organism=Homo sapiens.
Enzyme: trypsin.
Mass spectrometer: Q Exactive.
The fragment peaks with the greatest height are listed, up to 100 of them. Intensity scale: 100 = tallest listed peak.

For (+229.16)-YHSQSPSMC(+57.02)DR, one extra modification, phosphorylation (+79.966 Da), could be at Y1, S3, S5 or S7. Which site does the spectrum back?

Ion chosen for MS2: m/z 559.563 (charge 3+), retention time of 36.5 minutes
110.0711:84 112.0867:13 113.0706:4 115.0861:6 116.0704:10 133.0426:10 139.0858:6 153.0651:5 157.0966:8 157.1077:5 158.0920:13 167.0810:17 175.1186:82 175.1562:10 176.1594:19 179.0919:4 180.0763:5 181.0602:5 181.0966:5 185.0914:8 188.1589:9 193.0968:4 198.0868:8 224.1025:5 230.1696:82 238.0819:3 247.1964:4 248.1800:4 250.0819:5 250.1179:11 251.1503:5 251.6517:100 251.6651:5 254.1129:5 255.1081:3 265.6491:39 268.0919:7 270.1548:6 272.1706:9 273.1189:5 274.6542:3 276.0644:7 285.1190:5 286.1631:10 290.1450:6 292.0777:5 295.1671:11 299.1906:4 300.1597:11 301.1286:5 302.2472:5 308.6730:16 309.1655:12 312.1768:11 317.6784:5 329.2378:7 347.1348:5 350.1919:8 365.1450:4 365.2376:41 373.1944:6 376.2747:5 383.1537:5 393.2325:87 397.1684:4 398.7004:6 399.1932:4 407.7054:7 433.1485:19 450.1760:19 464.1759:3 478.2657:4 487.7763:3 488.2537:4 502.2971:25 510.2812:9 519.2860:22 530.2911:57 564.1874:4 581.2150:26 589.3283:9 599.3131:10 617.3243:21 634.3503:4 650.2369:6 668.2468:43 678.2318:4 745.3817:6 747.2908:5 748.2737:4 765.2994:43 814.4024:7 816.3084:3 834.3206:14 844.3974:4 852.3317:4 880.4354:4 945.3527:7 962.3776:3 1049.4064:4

The ion evidence from b3++ at 309.1655, b4++ at 373.1944 and b3 at 617.3243 matches a modified S5 and not a modification on S3. On the basis of y6++ at 383.1537, y5 at 668.2468 and y6 at 765.2994, the site that fits is S5, not S7. Looking at b2++ at 265.6491, b1 at 393.2325 and b2 at 530.2911, the match is with S5, not with Y1. With the modification at S5, the peptide reads (+229.16)-YHSQS(+79.97)PSMC(+57.02)DR.

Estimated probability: 0.99
Labelled peaks:
imm(H)	110.0711
imm(R-NH3)	112.0867
imm(C(cam))	133.0426
int(PS-CO)	157.0966
y1-H2O	157.1077
y1-NH3	158.0920
int(PS-H2O)	167.0810
y1	175.1186
int(PS)	185.0914
cleaved tag	230.1696
b2++	265.6491
y2-NH3	273.1189
int(C(+57.02)D)	276.0644
y2	290.1450
int(MC(+57.02))	292.0777
b3-H2O++	300.1597
b3++	309.1655
a1	365.2376
b4++	373.1944
y6++	383.1537
b1	393.2325
b5-H3PO4++	407.7054
y3-NH3	433.1485
y3	450.1760
a2	502.2971
b2	530.2911
y4-NH3	564.1874
y4	581.2150
a3	589.3283
b3-H2O	599.3131
b3	617.3243
y5-H2O	650.2369
y5	668.2468
b4	745.3817
y6-H2O	747.2908
y6-NH3	748.2737
y6	765.2994
b5-H3PO4	814.4024
y7-H3PO4	834.3206
y8-H3PO4	962.3776
y9-H3PO4	1049.4064